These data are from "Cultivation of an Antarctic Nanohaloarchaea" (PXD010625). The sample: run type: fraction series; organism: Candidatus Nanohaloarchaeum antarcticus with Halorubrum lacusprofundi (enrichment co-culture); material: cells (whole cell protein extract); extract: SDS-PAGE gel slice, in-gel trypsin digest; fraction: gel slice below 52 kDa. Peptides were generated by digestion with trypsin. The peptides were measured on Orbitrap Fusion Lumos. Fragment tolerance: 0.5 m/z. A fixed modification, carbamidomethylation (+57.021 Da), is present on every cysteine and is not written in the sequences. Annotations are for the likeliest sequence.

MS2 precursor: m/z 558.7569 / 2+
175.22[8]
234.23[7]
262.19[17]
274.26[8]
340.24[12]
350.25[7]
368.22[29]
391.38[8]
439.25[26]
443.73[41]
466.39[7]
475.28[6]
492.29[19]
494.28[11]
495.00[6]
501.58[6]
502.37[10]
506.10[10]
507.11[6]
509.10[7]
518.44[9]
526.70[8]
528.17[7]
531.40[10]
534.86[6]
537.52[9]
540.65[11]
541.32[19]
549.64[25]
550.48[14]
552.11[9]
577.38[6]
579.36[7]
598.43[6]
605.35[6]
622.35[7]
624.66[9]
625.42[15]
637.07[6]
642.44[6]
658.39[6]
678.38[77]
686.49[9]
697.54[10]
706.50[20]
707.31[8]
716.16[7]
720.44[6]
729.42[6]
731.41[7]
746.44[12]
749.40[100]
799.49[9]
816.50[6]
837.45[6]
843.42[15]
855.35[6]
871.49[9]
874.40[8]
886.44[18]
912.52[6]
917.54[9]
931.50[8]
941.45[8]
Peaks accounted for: [(175.22, "y(1) +R"), (262.19, "y(2) +S"), (391.38, "y(3) +E"), (492.29, "y(4) +T"), (678.38, "y(5) +W"), (749.40, "y(6) +A"), (886.44, "y(7) +H"), (443.73, "y(7)++"), (494.28, "y(8)++ +T"), (368.22, "b(3) +[Acetyl]-STH"), (439.25, "b(4) +A"), (625.42, "b(5) +W"), (855.35, "b(7) +TE"), (475.28, "y(4)-NH3"), (731.41, "y(6)-H2O"), (350.25, "b(3)-H2O"), (837.45, "b(7)-H2O"), (340.24, "a(3)")]
Sequence: [Acetyl]-STHAWTESR
Est. probability: 99%
Other possibilities: none
Mods: acetylation on the N-terminus; Formula: C47H69N15O17; Calculated mass: 1115.4996 Da; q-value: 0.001; Residues the ladder does not order: none